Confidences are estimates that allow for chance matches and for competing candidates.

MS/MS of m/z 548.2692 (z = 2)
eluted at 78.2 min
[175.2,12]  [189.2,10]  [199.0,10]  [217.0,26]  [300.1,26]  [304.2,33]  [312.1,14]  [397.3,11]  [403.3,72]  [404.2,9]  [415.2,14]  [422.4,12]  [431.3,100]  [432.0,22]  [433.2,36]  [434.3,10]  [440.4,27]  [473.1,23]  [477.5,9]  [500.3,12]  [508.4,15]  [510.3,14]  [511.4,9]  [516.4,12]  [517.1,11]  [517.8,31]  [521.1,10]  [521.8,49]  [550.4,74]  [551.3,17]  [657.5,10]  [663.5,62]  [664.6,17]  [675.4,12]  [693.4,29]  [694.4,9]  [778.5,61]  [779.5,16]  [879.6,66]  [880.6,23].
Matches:
* DTTDLFVER (0.99)
Mods: none; Formula: C47H74N12O18; Monoisotopic mass: 1094.5244 Da; Explained intensity: 61%; Observed mass: 1094.524 Da; Stretches of unproven order: D1-T2
Identified fragments:
175.2  y1
189.2  a2
217.0  b2
304.2  y2
403.3  y3
404.2  y3 isotope
415.2  b4-H2O
433.2  b4
434.3  b4 isotope
440.4  y7²⁺
550.4  y4
551.3  y4 isotope
663.5  y5
664.6  y5 isotope
675.4  b6-H2O
693.4  b6
694.4  b6 isotope
778.5  y6
779.5  y6 isotope
879.6  y7
880.6  y7 isotope

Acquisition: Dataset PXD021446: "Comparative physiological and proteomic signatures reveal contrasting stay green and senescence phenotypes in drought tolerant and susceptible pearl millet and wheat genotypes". The study covers Triticum aestivum and [Pennisetum] glaucum subsp. monodii. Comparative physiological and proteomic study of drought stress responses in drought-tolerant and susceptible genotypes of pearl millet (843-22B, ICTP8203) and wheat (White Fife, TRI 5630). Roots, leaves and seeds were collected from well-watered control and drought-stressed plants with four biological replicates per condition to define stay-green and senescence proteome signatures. Experimental condition: extract: total protein, SDS-PAGE pre-fractionated, in-gel tryptic digest. The protease here was trypsin. Peptides were fragmented with CID and the spectra were recorded on LTQ Orbitrap Elite. Fragments were measured at unit resolution, so match them within 0.5 m/z.